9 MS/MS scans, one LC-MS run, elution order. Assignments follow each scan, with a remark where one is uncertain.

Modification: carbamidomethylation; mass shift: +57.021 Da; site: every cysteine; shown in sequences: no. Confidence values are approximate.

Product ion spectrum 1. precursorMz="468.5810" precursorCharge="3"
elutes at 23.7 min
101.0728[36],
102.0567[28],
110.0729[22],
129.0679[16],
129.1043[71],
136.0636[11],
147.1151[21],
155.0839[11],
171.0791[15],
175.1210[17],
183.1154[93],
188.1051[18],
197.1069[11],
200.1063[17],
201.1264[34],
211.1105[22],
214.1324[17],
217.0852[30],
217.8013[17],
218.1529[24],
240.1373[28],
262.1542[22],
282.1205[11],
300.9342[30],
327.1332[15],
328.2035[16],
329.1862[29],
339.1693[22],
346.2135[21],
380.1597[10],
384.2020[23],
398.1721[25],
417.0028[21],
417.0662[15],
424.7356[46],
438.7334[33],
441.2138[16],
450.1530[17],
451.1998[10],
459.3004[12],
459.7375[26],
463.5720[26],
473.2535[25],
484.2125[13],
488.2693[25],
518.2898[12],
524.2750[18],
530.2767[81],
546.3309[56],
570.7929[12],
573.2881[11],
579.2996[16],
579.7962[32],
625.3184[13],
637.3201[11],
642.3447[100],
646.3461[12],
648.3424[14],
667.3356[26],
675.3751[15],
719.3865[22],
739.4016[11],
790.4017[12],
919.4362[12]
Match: EVQKEN(deam)ESLQAK
How sure: secure
PTMs: deamidation on N6
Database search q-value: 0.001
Order taken from the database: E1-Q3
Fragment matches:
101.0728[36] immonium Q,
102.0567[28] a1+,
110.0729[22] ?,
129.0679[16] ?,
129.1043[71] y1-H2O+,
136.0636[11] ?,
147.1151[21] y1+,
155.0839[11] ?,
171.0791[15] ?,
175.1210[17] ?,
183.1154[93] ?,
188.1051[18] ?,
197.1069[11] ?,
200.1063[17] ?,
201.1264[34] a2+,
211.1105[22] b2-H2O+,
214.1324[17] ?,
217.0852[30] ?,
217.8013[17] ?,
218.1529[24] y2+,
240.1373[28] ?,
262.1542[22] ?,
282.1205[11] ?,
300.9342[30] ?,
327.1332[15] ?,
328.2035[16] y3-H2O+,
329.1862[29] a3+,
339.1693[22] b3-H2O+,
346.2135[21] y3+,
380.1597[10] ?,
384.2020[23] ?,
398.1721[25] ?,
417.0028[21] ?,
417.0662[15] ?,
424.7356[46] ?,
438.7334[33] ?,
441.2138[16] ?,
450.1530[17] ?,
451.1998[10] ?,
459.3004[12] y4+,
459.7375[26] ?,
463.5720[26] ?,
473.2535[25] ?,
484.2125[13] ?,
488.2693[25] ?,
518.2898[12] ?,
524.2750[18] y9++,
530.2767[81] ?,
546.3309[56] y5+,
570.7929[12] ?,
573.2881[11] ?,
579.2996[16] y10-H2O++,
579.7962[32] y10-NH3++,
625.3184[13] ?,
637.3201[11] ?,
642.3447[100] ?,
646.3461[12] ?,
648.3424[14] ?,
667.3356[26] ?,
675.3751[15] y6+,
719.3865[22] ?,
739.4016[11] ?,
790.4017[12] y7+,
919.4362[12] y8+

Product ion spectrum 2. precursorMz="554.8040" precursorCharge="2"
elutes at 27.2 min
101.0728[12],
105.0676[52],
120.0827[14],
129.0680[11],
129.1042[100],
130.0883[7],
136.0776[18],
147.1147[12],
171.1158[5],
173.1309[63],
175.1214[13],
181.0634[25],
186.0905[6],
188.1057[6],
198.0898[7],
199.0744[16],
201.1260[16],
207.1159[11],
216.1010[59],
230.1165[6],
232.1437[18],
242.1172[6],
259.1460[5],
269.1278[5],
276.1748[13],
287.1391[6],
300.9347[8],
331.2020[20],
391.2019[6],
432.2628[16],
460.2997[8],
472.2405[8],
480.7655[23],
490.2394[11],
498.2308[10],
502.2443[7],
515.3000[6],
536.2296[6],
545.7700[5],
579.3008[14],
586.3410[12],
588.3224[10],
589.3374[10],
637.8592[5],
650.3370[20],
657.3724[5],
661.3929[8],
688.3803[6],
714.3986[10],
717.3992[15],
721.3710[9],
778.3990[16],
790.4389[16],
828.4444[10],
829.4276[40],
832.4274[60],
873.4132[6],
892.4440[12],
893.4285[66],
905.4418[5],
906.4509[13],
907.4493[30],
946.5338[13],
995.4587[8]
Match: FKDQETIAR with an M+1 precursor
How sure: secure
PTMs: none
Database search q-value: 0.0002
Order taken from the database: E5-A8
Fragment matches:
101.0728[12] immonium Q,
105.0676[52] ?,
120.0827[14] immonium F,
129.0680[11] ?,
129.1042[100] ?,
130.0883[7] ?,
136.0776[18] ?,
147.1147[12] ?,
171.1158[5] ?,
173.1309[63] ?,
175.1214[13] y1+,
181.0634[25] ?,
186.0905[6] ?,
188.1057[6] ?,
198.0898[7] ?,
199.0744[16] ?,
201.1260[16] ?,
207.1159[11] ?,
216.1010[59] ?,
230.1165[6] ?,
232.1437[18] ?,
242.1172[6] ?,
259.1460[5] b2-NH3+,
269.1278[5] ?,
276.1748[13] b2+,
287.1391[6] ?,
300.9347[8] ?,
331.2020[20] ?,
391.2019[6] b3+,
432.2628[16] ?,
460.2997[8] ?,
472.2405[8] ?,
480.7655[23] y8++,
490.2394[11] ?,
498.2308[10] ?,
502.2443[7] ?,
515.3000[6] ?,
536.2296[6] ?,
545.7700[5] ?,
579.3008[14] ?,
586.3410[12] ?,
588.3224[10] ?,
589.3374[10] y5+,
637.8592[5] ?,
650.3370[20] ?,
657.3724[5] ?,
661.3929[8] ?,
688.3803[6] ?,
714.3986[10] ?,
717.3992[15] y6+,
721.3710[9] ?,
778.3990[16] ?,
790.4389[16] ?,
828.4444[10] ?,
829.4276[40] ?,
832.4274[60] y7+,
873.4132[6] ?,
892.4440[12] ?,
893.4285[66] ?,
905.4418[5] ?,
906.4509[13] ?,
907.4493[30] ?,
946.5338[13] ?,
995.4587[8] ?

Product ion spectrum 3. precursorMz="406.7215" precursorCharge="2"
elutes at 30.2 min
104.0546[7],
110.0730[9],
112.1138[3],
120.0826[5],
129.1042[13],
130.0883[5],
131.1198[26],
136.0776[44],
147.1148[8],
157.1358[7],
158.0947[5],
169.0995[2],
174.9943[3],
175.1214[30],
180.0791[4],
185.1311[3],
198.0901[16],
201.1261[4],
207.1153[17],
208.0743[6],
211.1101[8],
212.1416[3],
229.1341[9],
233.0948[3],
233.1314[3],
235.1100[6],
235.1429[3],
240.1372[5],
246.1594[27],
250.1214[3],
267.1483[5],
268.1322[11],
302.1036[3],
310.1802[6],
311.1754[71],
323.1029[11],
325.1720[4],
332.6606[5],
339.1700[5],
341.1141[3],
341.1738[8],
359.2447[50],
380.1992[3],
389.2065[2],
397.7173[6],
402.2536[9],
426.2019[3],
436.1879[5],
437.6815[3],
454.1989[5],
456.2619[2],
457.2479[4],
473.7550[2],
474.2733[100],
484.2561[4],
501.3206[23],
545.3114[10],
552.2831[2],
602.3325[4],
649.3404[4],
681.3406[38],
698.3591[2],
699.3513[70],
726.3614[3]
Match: LN(-nh3)GADIAR
How sure: favoured
Fragment matches:
104.0546[7] ?,
110.0730[9] ?,
112.1138[3] ?,
120.0826[5] ?,
129.1042[13] ?,
130.0883[5] ?,
131.1198[26] ?,
136.0776[44] ?,
147.1148[8] ?,
157.1358[7] int IA-CO,
158.0947[5] y1-NH3+,
169.0995[2] ?,
174.9943[3] ?,
175.1214[30] y1+,
180.0791[4] ?,
185.1311[3] int IA,
198.0901[16] ?,
201.1261[4] ?,
207.1153[17] ?,
208.0743[6] ?,
211.1101[8] b2+,
212.1416[3] ?,
229.1341[9] y2-NH3+,
233.0948[3] ?,
233.1314[3] ?,
235.1100[6] ?,
235.1429[3] ?,
240.1372[5] a3+,
246.1594[27] y2+,
250.1214[3] b3-H2O+,
267.1483[5] ?,
268.1322[11] b3+,
302.1036[3] ?,
310.1802[6] ?,
311.1754[71] a4+,
323.1029[11] ?,
325.1720[4] ?,
332.6606[5] ?,
339.1700[5] b4+,
341.1141[3] int N(-nh3)GAD,
341.1738[8] y7-H2O++,
359.2447[50] y3+,
380.1992[3] ?,
389.2065[2] ?,
397.7173[6] precursor-H2O++,
402.2536[9] ?,
426.2019[3] a5+,
436.1879[5] b5-H2O+,
437.6815[3] ?,
454.1989[5] b5+,
456.2619[2] y4-H2O+,
457.2479[4] y4-NH3+,
473.7550[2] ?,
474.2733[100] y4+,
484.2561[4] ?,
501.3206[23] ?,
545.3114[10] y5+,
552.2831[2] ?,
602.3325[4] y6+,
649.3404[4] ?,
681.3406[38] y7-H2O+,
698.3591[2] ?,
699.3513[70] y7+,
726.3614[3] ?

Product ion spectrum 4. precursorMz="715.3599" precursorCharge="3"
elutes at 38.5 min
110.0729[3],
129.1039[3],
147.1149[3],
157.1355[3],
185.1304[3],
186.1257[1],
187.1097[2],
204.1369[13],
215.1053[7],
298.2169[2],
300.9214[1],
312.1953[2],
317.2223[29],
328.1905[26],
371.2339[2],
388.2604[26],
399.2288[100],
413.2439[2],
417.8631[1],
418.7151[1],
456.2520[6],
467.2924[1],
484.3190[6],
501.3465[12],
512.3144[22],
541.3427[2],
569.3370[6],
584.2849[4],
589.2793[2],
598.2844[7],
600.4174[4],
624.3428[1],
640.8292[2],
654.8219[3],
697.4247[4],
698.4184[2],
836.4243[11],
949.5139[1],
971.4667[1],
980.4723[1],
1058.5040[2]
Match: AINTGGRN(deam)GESHLPDGSFSVK
How sure: favoured
Also possible: AIN(deam)TGGRNGESHLPDGSFSVK, outside chance
The site of the modification is ambiguous.
Fragment matches under the best match:
110.0729[3] immonium H,
129.1039[3] y1-H2O+,
147.1149[3] y1+,
157.1355[3] a2+,
185.1304[3] b2+,
186.1257[1] ?,
187.1097[2] ?,
204.1369[13] ?,
215.1053[7] ?,
298.2169[2] ?,
300.9214[1] ?,
312.1953[2] ?,
317.2223[29] ?,
328.1905[26] ?,
371.2339[2] ?,
388.2604[26] ?,
399.2288[100] ?,
413.2439[2] ?,
417.8631[1] ?,
418.7151[1] y8++,
456.2520[6] ?,
467.2924[1] ?,
484.3190[6] ?,
501.3465[12] ?,
512.3144[22] ?,
541.3427[2] ?,
569.3370[6] ?,
584.2849[4] ?,
589.2793[2] b12-H2O++,
598.2844[7] b12++,
600.4174[4] ?,
624.3428[1] y6+,
640.8292[2] ?,
654.8219[3] b13++,
697.4247[4] ?,
698.4184[2] ?,
836.4243[11] y8+,
949.5139[1] y9+,
971.4667[1] b10+,
980.4723[1] y19++,
1058.5040[2] b11+

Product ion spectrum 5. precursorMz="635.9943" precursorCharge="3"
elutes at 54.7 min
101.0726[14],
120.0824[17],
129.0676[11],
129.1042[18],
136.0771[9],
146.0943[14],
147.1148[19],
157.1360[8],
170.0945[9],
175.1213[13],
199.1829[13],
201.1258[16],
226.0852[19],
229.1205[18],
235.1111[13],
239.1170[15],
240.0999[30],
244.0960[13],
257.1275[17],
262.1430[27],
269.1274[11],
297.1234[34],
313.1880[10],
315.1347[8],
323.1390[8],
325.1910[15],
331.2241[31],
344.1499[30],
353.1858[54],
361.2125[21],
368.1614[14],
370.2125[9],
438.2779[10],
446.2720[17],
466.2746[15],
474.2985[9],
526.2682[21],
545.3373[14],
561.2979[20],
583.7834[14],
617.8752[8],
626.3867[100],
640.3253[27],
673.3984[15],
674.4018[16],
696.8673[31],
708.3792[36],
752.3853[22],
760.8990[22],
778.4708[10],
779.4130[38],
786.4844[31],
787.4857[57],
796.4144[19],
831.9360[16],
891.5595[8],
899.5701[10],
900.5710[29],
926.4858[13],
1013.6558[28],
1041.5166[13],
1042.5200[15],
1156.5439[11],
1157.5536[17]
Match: ENAAQIIDYVVEN(deam)DRR
How sure: probable
PTMs: deamidation on N13
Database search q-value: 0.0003
Order taken from the database: E1-N2, Y9-D14
Fragment matches:
101.0726[14] immonium Q,
120.0824[17] ?,
129.0676[11] ?,
129.1042[18] ?,
136.0771[9] immonium Y,
146.0943[14] ?,
147.1148[19] ?,
157.1360[8] ?,
170.0945[9] ?,
175.1213[13] y1+,
199.1829[13] ?,
201.1258[16] ?,
226.0852[19] b2-H2O+,
229.1205[18] ?,
235.1111[13] ?,
239.1170[15] ?,
240.0999[30] ?,
244.0960[13] b2+,
257.1275[17] int NAA,
262.1430[27] ?,
269.1274[11] ?,
297.1234[34] b3-H2O+,
313.1880[10] int AQI,
315.1347[8] b3+,
323.1390[8] ?,
325.1910[15] ?,
331.2241[31] y2+,
344.1499[30] int VEN(deam),
353.1858[54] ?,
361.2125[21] ?,
368.1614[14] b4-H2O+,
370.2125[9] ?,
438.2779[10] ?,
446.2720[17] ?,
466.2746[15] ?,
474.2985[9] ?,
526.2682[21] y8++,
545.3373[14] ?,
561.2979[20] ?,
583.7834[14] y9++,
617.8752[8] ?,
626.3867[100] ?,
640.3253[27] y10++,
673.3984[15] ?,
674.4018[16] ?,
696.8673[31] y11++,
708.3792[36] ?,
752.3853[22] y12-NH3++,
760.8990[22] y12++,
778.4708[10] ?,
779.4130[38] ?,
786.4844[31] ?,
787.4857[57] ?,
796.4144[19] y13++,
831.9360[16] y14++,
891.5595[8] ?,
899.5701[10] ?,
900.5710[29] ?,
926.4858[13] ?,
1013.6558[28] ?,
1041.5166[13] ?,
1042.5200[15] ?,
1156.5439[11] ?,
1157.5536[17] ?

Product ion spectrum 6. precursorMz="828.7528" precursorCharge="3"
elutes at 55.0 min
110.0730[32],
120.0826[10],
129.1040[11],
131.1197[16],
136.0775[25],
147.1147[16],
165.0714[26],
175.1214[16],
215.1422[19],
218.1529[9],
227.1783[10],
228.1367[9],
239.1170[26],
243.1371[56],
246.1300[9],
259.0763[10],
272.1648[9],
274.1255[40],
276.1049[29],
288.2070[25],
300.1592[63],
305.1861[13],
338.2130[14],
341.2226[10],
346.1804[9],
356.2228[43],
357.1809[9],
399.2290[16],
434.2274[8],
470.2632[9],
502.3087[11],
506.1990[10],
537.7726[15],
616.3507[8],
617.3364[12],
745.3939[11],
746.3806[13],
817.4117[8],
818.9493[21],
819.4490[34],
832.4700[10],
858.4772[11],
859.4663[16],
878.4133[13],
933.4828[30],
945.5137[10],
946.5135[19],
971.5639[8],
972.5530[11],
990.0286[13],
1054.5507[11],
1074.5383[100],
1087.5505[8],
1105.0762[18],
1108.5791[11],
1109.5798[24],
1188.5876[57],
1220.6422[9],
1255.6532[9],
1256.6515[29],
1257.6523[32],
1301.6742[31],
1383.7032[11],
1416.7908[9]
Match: M(ox)QTEIN(deam)GAIAHLTADNALAEIDR
How sure: favoured
Fragment matches:
110.0730[32] immonium H,
120.0826[10] ?,
129.1040[11] ?,
131.1197[16] ?,
136.0775[25] ?,
147.1147[16] ?,
165.0714[26] ?,
175.1214[16] y1+,
215.1422[19] ?,
218.1529[9] ?,
227.1783[10] ?,
228.1367[9] ?,
239.1170[26] ?,
243.1371[56] ?,
246.1300[9] ?,
259.0763[10] b2-NH3+,
272.1648[9] ?,
274.1255[40] ?,
276.1049[29] b2+,
288.2070[25] ?,
300.1592[63] ?,
305.1861[13] ?,
338.2130[14] ?,
341.2226[10] ?,
346.1804[9] ?,
356.2228[43] ?,
357.1809[9] int IN(deam)GA,
399.2290[16] ?,
434.2274[8] ?,
470.2632[9] ?,
502.3087[11] ?,
506.1990[10] b4+,
537.7726[15] ?,
616.3507[8] ?,
617.3364[12] ?,
745.3939[11] ?,
746.3806[13] ?,
817.4117[8] ?,
818.9493[21] ?,
819.4490[34] ?,
832.4700[10] ?,
858.4772[11] ?,
859.4663[16] ?,
878.4133[13] ?,
933.4828[30] y18++,
945.5137[10] ?,
946.5135[19] ?,
971.5639[8] ?,
972.5530[11] ?,
990.0286[13] y19++,
1054.5507[11] y20++,
1074.5383[100] ?,
1087.5505[8] y10+,
1105.0762[18] y21++,
1108.5791[11] ?,
1109.5798[24] ?,
1188.5876[57] y11+,
1220.6422[9] ?,
1255.6532[9] ?,
1256.6515[29] ?,
1257.6523[32] ?,
1301.6742[31] y12+,
1383.7032[11] ?,
1416.7908[9] ?

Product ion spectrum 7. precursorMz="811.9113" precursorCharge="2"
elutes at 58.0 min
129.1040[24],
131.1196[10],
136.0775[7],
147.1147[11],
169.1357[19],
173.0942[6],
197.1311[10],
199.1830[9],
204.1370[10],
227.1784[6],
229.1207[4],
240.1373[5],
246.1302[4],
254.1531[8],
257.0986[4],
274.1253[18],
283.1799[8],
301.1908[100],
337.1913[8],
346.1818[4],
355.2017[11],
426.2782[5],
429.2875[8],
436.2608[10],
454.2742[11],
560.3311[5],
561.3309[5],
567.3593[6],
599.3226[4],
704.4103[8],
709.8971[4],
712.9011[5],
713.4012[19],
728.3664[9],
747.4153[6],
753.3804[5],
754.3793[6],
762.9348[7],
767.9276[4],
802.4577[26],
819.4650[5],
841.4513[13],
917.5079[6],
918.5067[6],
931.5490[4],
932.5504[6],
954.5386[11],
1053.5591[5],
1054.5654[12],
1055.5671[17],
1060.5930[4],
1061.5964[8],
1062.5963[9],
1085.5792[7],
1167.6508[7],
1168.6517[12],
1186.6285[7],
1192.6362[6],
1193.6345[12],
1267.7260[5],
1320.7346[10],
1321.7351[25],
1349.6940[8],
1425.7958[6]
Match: LCYTMLLEN(-nh3)GLNAK
How sure: outside chance
Also possible: LCYTMLLENGLN(-nh3)AK, outside chance
The site of the modification is ambiguous.
Fragment matches under the best match:
129.1040[24] y1-H2O+,
131.1196[10] ?,
136.0775[7] immonium Y,
147.1147[11] y1+,
169.1357[19] ?,
173.0942[6] ?,
197.1311[10] ?,
199.1830[9] ?,
204.1370[10] ?,
227.1784[6] ?,
229.1207[4] ?,
240.1373[5] ?,
246.1302[4] a2+,
254.1531[8] ?,
257.0986[4] ?,
274.1253[18] b2+,
283.1799[8] ?,
301.1908[100] ?,
337.1913[8] ?,
346.1818[4] ?,
355.2017[11] ?,
426.2782[5] ?,
429.2875[8] ?,
436.2608[10] ?,
454.2742[11] ?,
560.3311[5] ?,
561.3309[5] ?,
567.3593[6] ?,
599.3226[4] y6+,
704.4103[8] ?,
709.8971[4] ?,
712.9011[5] ?,
713.4012[19] ?,
728.3664[9] y7+,
747.4153[6] ?,
753.3804[5] ?,
754.3793[6] ?,
762.9348[7] ?,
767.9276[4] ?,
802.4577[26] ?,
819.4650[5] ?,
841.4513[13] y8+,
917.5079[6] ?,
918.5067[6] ?,
931.5490[4] ?,
932.5504[6] ?,
954.5386[11] y9+,
1053.5591[5] ?,
1054.5654[12] ?,
1055.5671[17] ?,
1060.5930[4] ?,
1061.5964[8] ?,
1062.5963[9] ?,
1085.5792[7] y10+,
1167.6508[7] ?,
1168.6517[12] ?,
1186.6285[7] y11+,
1192.6362[6] ?,
1193.6345[12] ?,
1267.7260[5] ?,
1320.7346[10] ?,
1321.7351[25] ?,
1349.6940[8] y12+,
1425.7958[6] ?

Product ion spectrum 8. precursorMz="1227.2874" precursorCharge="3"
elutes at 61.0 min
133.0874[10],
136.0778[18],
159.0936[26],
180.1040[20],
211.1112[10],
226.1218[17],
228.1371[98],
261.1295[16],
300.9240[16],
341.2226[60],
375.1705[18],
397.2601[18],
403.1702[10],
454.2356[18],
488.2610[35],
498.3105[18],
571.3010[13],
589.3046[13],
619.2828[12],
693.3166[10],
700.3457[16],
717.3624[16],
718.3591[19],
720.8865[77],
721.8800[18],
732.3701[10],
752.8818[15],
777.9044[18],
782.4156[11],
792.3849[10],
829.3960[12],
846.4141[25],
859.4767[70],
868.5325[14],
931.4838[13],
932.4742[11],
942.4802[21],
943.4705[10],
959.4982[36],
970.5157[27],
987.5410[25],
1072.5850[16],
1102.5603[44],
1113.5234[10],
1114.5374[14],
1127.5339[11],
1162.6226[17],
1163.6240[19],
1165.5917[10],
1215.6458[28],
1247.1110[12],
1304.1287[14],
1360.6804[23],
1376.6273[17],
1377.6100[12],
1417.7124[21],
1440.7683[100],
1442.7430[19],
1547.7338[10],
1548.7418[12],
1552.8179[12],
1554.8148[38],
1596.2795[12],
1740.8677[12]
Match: INLM(ox)TEQIIDYTAEVTSWNPQLDQPTYTHLK with an M+1 precursor
How sure: secure
PTMs: oxidation on M4
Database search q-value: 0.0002
Order taken from the database: I1-N2, D10-S17, P20-Q21, P25-Y27, H29-K31
Fragment matches:
133.0874[10] ?,
136.0778[18] immonium Y,
159.0936[26] immonium W,
180.1040[20] ?,
211.1112[10] b2-NH3+,
226.1218[17] int PQ,
228.1371[98] b2+,
261.1295[16] int LM(ox),
300.9240[16] ?,
341.2226[60] b3+,
375.1705[18] int TSW,
397.2601[18] y3+,
403.1702[10] ?,
454.2356[18] int PQLD,
488.2610[35] b4+,
498.3105[18] y4+,
571.3010[13] b5-H2O+,
589.3046[13] b5+,
619.2828[12] ?,
693.3166[10] ?,
700.3457[16] b6-H2O+,
717.3624[16] ?,
718.3591[19] b6+,
720.8865[77] y12++,
721.8800[18] ?,
732.3701[10] ?,
752.8818[15] ?,
777.9044[18] y13++,
782.4156[11] b7-CH4SO+,
792.3849[10] ?,
829.3960[12] b7-NH3+,
846.4141[25] b7+,
859.4767[70] y7+,
868.5325[14] ?,
931.4838[13] ?,
932.4742[11] ?,
942.4802[21] b8-NH3+,
943.4705[10] ?,
959.4982[36] b8+,
970.5157[27] y8-NH3+,
987.5410[25] y8+,
1072.5850[16] b9+,
1102.5603[44] y9+,
1113.5234[10] ?,
1114.5374[14] ?,
1127.5339[11] ?,
1162.6226[17] ?,
1163.6240[19] ?,
1165.5917[10] ?,
1215.6458[28] y10+,
1247.1110[12] ?,
1304.1287[14] y22++,
1360.6804[23] y23++,
1376.6273[17] ?,
1377.6100[12] ?,
1417.7124[21] ?,
1440.7683[100] y12+,
1442.7430[19] ?,
1547.7338[10] ?,
1548.7418[12] ?,
1552.8179[12] ?,
1554.8148[38] y13+,
1596.2795[12] y27++,
1740.8677[12] y14+

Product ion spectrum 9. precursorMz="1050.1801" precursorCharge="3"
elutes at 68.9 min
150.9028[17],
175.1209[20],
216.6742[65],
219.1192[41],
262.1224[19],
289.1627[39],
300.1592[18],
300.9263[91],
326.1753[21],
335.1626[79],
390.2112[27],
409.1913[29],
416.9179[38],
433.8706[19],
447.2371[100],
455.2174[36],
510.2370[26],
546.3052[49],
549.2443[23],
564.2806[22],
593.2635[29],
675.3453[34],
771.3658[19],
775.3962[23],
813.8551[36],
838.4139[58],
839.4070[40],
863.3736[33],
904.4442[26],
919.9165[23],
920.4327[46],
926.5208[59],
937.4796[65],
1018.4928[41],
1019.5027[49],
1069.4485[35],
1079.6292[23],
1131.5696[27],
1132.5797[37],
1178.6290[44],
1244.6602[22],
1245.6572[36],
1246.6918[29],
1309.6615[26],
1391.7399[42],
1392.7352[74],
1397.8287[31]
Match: DNYRPEFM(ox)PTTEEVLMQLVYEVGTNR with an M+1 precursor
How sure: secure
PTMs: oxidation on M8
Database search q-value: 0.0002
Order taken from the database: D1-R4, P5-M8, P9-E13, Q17-L18
Fragment matches:
150.9028[17] ?,
175.1209[20] y1+,
216.6742[65] ?,
219.1192[41] ?,
262.1224[19] ?,
289.1627[39] y2+,
300.1592[18] int PTT,
300.9263[91] ?,
326.1753[21] ?,
335.1626[79] ?,
390.2112[27] y3+,
409.1913[29] ?,
416.9179[38] ?,
433.8706[19] ?,
447.2371[100] y4+,
455.2174[36] ?,
510.2370[26] ?,
546.3052[49] y5+,
549.2443[23] b4+,
564.2806[22] ?,
593.2635[29] ?,
675.3453[34] y6+,
771.3658[19] ?,
775.3962[23] ?,
813.8551[36] b13++,
838.4139[58] y7+,
839.4070[40] ?,
863.3736[33] b14++,
904.4442[26] ?,
919.9165[23] b15++,
920.4327[46] y8-NH3+,
926.5208[59] ?,
937.4796[65] y8+,
1018.4928[41] ?,
1019.5027[49] ?,
1069.4485[35] b8+,
1079.6292[23] ?,
1131.5696[27] ?,
1132.5797[37] ?,
1178.6290[44] y10+,
1244.6602[22] ?,
1245.6572[36] ?,
1246.6918[29] ?,
1309.6615[26] y11+,
1391.7399[42] ?,
1392.7352[74] ?,
1397.8287[31] ?

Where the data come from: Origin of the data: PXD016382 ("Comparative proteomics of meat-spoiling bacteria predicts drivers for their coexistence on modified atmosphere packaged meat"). Experimental condition: material: bacterial cells; medium: meat simulation medium; time: exponential growth phase. Cleavage enzyme: trypsin. Precursors were fragmented using HCD; instrument: Q Exactive HF-X.